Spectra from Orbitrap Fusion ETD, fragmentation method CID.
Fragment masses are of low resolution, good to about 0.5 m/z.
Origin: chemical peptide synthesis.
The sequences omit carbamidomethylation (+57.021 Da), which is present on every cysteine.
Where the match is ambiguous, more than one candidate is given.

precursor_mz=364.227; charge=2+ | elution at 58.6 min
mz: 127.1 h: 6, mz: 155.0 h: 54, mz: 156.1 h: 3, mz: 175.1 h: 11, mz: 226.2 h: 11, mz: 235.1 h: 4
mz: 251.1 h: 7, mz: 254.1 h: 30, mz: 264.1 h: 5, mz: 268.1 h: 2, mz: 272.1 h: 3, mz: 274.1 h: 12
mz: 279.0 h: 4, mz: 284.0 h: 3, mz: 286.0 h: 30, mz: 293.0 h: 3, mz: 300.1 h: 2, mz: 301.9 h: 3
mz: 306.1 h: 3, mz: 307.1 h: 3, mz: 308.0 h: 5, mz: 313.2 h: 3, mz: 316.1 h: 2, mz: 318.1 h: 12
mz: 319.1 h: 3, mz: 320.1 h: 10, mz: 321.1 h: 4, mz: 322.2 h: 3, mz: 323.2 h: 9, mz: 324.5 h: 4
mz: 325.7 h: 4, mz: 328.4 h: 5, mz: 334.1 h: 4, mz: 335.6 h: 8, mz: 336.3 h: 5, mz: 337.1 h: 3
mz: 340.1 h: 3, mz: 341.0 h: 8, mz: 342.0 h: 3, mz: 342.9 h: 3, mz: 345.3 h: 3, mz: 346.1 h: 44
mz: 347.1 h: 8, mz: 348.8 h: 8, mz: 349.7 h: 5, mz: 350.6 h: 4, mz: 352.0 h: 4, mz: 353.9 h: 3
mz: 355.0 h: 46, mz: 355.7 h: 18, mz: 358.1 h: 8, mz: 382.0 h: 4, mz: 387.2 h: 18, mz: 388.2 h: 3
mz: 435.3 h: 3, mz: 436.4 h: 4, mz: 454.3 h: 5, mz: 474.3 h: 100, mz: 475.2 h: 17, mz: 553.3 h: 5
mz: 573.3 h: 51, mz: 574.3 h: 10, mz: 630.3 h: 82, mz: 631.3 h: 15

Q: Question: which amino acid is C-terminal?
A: Arginine, written R.

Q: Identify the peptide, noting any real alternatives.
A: PGVSLVR (confident, 99%)

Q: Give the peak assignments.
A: 127.1 = a2, 155.0 = b2, 175.1 = y1, 226.2 = a3, 254.1 = b3, 274.1 = y2, 323.2 = b4-H2O, 341.0 = b4, 355.0 = parent-H2O 2+, 387.2 = y3, 388.2 = y3 isotope, 454.3 = b5, 474.3 = y4, 475.2 = y4 isotope, 553.3 = b6, 573.3 = y5, 574.3 = y5 isotope, 630.3 = y6, 631.3 = y6 isotope

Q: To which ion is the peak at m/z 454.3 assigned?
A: Ion: b5. m/z: 454.3. Corresponds to the first 5 residues (PGVSL), charge 1+.

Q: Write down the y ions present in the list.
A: y1, y2, y3, y4, y5 and y6.

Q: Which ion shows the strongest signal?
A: m/z 474.3 represents y4, namely the last 4 residues (SLVR), charge 1+.